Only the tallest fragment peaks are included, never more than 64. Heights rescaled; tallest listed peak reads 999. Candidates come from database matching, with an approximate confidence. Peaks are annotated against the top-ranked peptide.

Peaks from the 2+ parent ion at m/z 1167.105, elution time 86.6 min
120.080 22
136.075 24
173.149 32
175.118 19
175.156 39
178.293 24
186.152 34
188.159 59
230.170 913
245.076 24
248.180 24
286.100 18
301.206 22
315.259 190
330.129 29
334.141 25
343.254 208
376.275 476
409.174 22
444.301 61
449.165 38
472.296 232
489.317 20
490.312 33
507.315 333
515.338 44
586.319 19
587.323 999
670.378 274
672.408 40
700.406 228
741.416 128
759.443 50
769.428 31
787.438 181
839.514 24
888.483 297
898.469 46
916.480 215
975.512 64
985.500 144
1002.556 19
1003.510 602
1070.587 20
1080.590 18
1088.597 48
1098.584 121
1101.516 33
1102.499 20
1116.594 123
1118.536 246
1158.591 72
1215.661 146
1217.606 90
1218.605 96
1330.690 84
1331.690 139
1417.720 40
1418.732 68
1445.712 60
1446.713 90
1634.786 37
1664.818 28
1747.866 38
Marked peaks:
120.080 → Imm-F
136.075 → Imm-Y
230.170 → cleaved tag
245.076 → ED internal
315.259 → a1
330.129 → VN[+0.9840]D internal
334.141 → DFA internal
343.254 → b1
376.275 → y1
444.301 → a2
449.165 → N[+0.9840]DFA internal
472.296 → b2
507.315 → y2
587.323 → b3
670.378 → y3
672.408 → a4
700.406 → b4
741.416 → y4
759.443 → a5
769.428 → b5-H2O
787.438 → b5
888.483 → y5
898.469 → b6-H2O
916.480 → b6
975.512 → a7
985.500 → b7-H2O
1003.510 → b7
1088.597 → a8
1098.584 → b8-H2O
1101.516 → y7-NH3
1116.594 → b8
1118.536 → y7
1158.591 → parent-NH3 2+
1215.661 → b9
1217.606 → y8
1218.605 → y8 iso1
1330.690 → b10
1417.720 → y10
1418.732 → y10 iso1
1445.712 → b11
1446.713 → b11 iso1
Ranking:
- [+229.1629]-LEDLSESIVN[+0.9840]DFAYMK[+229.1629] (low, 55%)
- none of these (low, 45%)

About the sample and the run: Organisms in this study: Homo sapiens and Mus musculus. Sample conditions: method: TMT isobaric labelling, high pH reversed-phase fractionation, nanoLC-MS/MS DDA; fraction: fraction 11. Protease: trypsin. Fragmentation mode: HCD.